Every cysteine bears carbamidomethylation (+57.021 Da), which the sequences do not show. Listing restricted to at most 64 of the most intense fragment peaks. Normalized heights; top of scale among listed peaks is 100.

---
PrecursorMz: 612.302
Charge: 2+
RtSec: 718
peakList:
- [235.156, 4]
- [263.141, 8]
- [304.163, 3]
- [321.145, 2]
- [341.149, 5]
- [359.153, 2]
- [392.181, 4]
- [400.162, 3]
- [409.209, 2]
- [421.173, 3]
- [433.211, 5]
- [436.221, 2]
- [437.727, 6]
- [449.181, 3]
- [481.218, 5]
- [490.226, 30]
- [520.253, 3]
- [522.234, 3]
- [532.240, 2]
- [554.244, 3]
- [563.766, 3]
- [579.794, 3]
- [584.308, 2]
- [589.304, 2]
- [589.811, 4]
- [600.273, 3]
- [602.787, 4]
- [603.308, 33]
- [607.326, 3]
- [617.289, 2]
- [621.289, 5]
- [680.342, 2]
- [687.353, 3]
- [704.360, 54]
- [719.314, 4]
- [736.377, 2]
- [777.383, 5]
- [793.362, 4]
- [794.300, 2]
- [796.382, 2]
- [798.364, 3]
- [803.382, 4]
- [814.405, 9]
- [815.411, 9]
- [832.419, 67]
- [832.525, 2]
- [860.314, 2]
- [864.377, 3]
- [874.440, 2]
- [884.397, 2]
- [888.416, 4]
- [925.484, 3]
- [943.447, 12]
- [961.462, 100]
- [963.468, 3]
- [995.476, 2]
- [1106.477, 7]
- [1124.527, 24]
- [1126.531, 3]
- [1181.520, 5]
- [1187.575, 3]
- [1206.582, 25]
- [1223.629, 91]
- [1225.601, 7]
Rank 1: VYEQTLGEER [99%]
Theoretical neutral mass: 1222.5830 Da; Share of listed intensity explained: 58%; Bonds covered: 8 of 9; Measured neutral mass: 1222.589 Da; Stretches of unproven order: E9-R10
Peak assignments:
| m/z | ion |
|---|---|
| 961.462 | y8 |
| 832.419 | y7 |
| 704.360 | y6 |
| 603.308 | y5 |
| 490.226 | y4 |
| 1124.527 | y9 |
| 943.447 | y8-H2O |
| 815.411 | y7-H2O iso1 |
| 814.405 | y7-H2O |
| 263.141 | b2 |
| 621.289 | b5 |
| 433.211 | y3 |
| 392.181 | b3 |
| 304.163 | y2 |
| 421.173 | int(YEQ) |

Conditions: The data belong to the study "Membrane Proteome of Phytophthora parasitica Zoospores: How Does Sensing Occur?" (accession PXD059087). The sample was sourced from Phytophthora nicotianae. Conditions of this sample: material: zoospore cell body membrane fraction; time: zoospore stage; medium: V8 liquid medium, then 2% water agar for 7 days, zoospores released in water; extract: membrane-enriched (Mem-PER), SDS-PAGE gel band in-gel tryptic digest. Protease used: trypsin. Data acquired on timsTOF Pro.